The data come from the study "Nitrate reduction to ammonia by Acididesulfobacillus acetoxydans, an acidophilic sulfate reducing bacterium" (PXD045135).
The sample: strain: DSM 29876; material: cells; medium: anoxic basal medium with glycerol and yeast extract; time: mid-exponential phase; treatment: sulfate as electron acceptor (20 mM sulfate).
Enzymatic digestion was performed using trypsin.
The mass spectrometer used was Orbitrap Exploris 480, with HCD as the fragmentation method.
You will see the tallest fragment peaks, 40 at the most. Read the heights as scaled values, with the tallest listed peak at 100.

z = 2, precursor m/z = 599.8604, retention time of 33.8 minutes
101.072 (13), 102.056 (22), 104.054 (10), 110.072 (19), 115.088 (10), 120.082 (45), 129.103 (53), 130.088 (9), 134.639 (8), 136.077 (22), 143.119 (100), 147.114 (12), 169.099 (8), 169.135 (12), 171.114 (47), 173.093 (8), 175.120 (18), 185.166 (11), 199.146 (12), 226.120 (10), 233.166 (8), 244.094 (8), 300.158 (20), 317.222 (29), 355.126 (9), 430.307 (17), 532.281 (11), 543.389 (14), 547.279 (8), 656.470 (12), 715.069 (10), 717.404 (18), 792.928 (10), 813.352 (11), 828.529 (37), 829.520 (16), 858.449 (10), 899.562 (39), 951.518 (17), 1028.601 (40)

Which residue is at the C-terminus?
Lysine (K).

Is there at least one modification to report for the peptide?
No modifications to list.

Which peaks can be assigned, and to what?
102.056 is imm E, 129.103 is y1-H2O, 130.088 is y1-NH3, 143.119 is a2, 147.114 is y1, 171.114 is b2, 244.094 is internal AGD, 300.158 is b3, 317.222 is y3, 430.307 is y4, 543.389 is y5, 656.470 is y6, 828.529 is y8, 899.562 is y9, 1028.601 is y10

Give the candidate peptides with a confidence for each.
1. GIEAGDLLIGLK	very high, 99%

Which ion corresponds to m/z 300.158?
The peak at m/z 300.158 belongs to b3, i.e. the first 3 residues (GIE), charge 1+.

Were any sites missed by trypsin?
No missed sites.

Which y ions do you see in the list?
y1, y3, y4, y5, y6, y8, y9 and y10.